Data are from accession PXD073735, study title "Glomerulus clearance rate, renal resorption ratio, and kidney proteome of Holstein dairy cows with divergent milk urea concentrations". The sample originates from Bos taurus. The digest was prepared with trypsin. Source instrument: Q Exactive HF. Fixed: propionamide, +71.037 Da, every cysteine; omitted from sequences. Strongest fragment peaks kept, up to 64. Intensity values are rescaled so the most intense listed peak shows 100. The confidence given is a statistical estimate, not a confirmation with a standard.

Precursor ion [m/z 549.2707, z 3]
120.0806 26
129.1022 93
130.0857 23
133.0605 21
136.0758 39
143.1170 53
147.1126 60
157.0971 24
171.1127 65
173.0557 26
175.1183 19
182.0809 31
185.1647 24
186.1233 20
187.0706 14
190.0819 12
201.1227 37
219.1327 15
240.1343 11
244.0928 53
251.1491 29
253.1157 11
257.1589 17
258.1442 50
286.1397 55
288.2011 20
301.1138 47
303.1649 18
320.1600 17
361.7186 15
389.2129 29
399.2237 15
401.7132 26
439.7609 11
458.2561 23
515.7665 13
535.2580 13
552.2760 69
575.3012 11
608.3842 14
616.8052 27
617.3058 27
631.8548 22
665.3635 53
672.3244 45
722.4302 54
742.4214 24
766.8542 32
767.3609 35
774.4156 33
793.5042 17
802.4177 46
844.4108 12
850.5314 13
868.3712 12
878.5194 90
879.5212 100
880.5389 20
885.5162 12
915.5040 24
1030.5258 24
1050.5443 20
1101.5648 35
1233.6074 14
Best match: LGDQMADLHLYNQK
Confidence: 99%
Modified residues: none
Formula: C71H112N20O23S
Theoretical neutral mass: 1644.7930 Da
Mass error: -1.7 ppm
Protein: protein-ribulosamine 3-kinase (FN3K, A0AAA9TNS6)
Location: 103-116
Organism: Bos taurus
Observed mass: 1644.790 Da
Peak assignments: 129.10 = y1-H2O; 130.09 = y1-NH3; 136.08 = imm. Y; 143.12 = a2; 147.11 = y1; 171.11 = b2; 173.06 = internal-GD; 187.07 = internal-AD; 244.09 = internal-DQ; 251.15 = internal-LH; 257.16 = y2-H2O; 258.14 = a3; 286.14 = b3; 301.11 = internal-GDQ; 389.21 = y3; 401.71 = y6^2; 458.26 = y7^2; 515.77 = y8^2; 535.26 = y4-NH3; 552.28 = y4; 616.81 = y10^2; 617.31 = y10^2 isotope; 665.36 = y5; 672.32 = y11-NH3^2; 766.85 = y13^2; 767.36 = y13^2 isotope; 802.42 = y6; 915.50 = y7; 1030.53 = y8; 1101.56 = y9